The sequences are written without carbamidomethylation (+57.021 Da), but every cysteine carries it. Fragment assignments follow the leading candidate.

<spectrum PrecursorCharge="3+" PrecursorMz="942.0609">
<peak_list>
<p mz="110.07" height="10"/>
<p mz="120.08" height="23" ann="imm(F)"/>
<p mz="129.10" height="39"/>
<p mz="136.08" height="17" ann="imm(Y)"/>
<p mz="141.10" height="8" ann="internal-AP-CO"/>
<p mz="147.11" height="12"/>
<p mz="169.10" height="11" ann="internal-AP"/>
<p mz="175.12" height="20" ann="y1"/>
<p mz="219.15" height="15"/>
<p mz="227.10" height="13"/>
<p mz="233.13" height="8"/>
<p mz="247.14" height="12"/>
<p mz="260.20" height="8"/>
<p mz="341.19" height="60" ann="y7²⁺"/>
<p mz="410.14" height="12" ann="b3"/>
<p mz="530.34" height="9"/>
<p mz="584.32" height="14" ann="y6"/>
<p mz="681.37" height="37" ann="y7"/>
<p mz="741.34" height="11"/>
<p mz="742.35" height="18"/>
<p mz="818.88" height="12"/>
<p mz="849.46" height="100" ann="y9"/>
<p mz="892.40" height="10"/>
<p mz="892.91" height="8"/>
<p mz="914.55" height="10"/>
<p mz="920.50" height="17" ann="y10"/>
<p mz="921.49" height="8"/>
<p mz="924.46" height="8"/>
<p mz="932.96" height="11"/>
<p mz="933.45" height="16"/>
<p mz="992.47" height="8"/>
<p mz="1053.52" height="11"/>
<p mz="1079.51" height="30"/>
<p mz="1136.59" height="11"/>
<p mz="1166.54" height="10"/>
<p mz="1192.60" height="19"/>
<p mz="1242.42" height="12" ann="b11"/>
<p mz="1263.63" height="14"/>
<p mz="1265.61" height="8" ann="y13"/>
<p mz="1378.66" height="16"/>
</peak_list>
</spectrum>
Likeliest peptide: FDM[Oxidation]PDFEDDGGPYGESEAPAPPGPGTR - 0.90
PTMs: oxidation on M3; Calculated mass: 2823.1606 Da; Error: +0.1 ppm; Share of listed intensity explained: 49%; Bond coverage: 8 of 26; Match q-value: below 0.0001; Protein match: Latent-transforming growth factor beta-binding protein 4 (LTBP4, Q8N2S1); Protein's organism: Homo sapiens

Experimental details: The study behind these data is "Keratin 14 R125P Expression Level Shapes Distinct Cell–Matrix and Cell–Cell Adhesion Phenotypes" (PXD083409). The sample comes from Homo sapiens. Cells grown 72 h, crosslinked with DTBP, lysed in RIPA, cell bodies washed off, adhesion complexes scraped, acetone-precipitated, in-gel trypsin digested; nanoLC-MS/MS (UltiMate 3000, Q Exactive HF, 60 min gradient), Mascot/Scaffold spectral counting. Experimental condition: material: integrin adhesion complexes from keratinocytes; time: 72 h culture; extract: DTBP-crosslinked integrin adhesion complex isolation, in-gel trypsin digestion. The proteins underwent trypsin digestion. Instrument | Q Exactive HF.